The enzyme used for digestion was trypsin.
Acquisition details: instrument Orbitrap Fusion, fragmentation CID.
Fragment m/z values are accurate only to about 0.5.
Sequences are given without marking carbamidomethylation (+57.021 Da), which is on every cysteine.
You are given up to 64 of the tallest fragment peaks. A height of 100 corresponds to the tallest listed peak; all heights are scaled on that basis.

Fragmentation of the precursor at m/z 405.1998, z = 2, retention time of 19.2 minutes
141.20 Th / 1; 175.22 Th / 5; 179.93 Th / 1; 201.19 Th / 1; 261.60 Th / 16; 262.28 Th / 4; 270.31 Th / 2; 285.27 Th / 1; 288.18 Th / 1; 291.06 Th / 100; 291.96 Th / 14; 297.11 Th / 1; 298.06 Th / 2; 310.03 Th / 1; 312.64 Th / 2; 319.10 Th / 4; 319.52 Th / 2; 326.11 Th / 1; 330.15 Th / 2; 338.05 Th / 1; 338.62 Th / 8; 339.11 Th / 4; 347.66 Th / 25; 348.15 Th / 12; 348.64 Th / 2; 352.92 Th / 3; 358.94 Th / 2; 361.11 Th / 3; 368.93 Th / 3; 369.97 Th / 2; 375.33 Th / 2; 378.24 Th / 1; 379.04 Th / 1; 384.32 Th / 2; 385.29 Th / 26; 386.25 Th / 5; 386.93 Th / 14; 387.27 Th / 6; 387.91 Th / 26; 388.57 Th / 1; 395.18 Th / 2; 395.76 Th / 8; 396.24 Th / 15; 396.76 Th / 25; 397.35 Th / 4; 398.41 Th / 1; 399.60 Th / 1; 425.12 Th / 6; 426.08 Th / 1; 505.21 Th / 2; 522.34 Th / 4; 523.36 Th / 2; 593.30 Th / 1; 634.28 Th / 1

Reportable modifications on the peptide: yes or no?
No reportable modification.

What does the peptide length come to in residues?
7 residues in total.

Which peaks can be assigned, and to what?
175.22 is y1 +R | 385.29 is y3 +PL | 319.10 is y5^2 +DH | 347.66 is y6^2 +G | 425.12 is b4 | 261.60 is y4^2 or b5^2 | 396.24 is prec-18^2 | 386.25 is y3 M+1 | 426.08 is b4 M+1

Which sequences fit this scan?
{"DGDHPLR": "99%"}

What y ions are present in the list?
y1, y3, y5 and y6.

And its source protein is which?
Eukaryotic translation initiation factor NCBP (NCBP, Q9FK59), residues 40 to 46.

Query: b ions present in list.
b4.

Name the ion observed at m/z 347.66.
That's y6^2 at m/z 347.66, in other words the last 6 residues (GDHPLR), charge 2+.